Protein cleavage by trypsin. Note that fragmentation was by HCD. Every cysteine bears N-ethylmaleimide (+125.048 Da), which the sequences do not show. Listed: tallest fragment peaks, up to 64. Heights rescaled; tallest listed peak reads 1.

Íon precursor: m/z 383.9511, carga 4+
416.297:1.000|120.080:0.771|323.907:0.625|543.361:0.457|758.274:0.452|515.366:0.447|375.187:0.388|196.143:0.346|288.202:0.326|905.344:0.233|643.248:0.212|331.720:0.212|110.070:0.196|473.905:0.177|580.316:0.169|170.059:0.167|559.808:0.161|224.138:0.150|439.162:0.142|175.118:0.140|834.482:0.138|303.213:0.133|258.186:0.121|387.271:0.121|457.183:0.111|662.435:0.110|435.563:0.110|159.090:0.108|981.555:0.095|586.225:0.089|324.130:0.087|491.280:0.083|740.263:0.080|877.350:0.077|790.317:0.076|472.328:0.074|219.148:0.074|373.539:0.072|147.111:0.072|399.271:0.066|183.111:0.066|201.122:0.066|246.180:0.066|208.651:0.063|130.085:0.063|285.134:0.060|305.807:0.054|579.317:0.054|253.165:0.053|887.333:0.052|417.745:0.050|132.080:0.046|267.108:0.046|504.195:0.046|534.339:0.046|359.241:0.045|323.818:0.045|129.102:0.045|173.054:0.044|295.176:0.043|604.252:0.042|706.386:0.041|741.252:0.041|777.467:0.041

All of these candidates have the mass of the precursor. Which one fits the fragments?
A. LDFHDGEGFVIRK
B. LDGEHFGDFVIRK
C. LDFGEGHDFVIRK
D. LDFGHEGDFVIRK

B. In terms of matched b and y ions, the counts are 11 for A, 17 for B, 12 for C and 14 for D.

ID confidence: 0.99
Peak annotations:
| m/z | ion |
|---|---|
| 147.111 | y1+ |
| 303.213 | y2+ |
| 416.297 | y3+ |
| 208.651 | y3++ |
| 515.366 | y4+ |
| 258.186 | y4++ |
| 662.435 | y5+ |
| 331.720 | y5++ |
| 777.467 | y6+ |
| 834.482 | y7+ |
| 417.745 | y7++ |
| 981.555 | y8+ |
| 491.280 | y8++ |
| 559.808 | y9++ |
| 373.539 | y9+++ |
| 435.563 | y11+++ |
| 473.905 | y12+++ |
| 129.102 | y1-H2O+ |
| 130.085 | y1-NH3+ |
| 399.271 | y3-NH3+ |
| 201.122 | a2+ |
| 173.054 | internal DG |
| 267.108 | internal EH |
| 285.134 | internal HF |
| 324.130 | internal GEH |
| 457.183 | internal HFGD |
| 110.070 | imm. H |
| 120.080 | imm. F |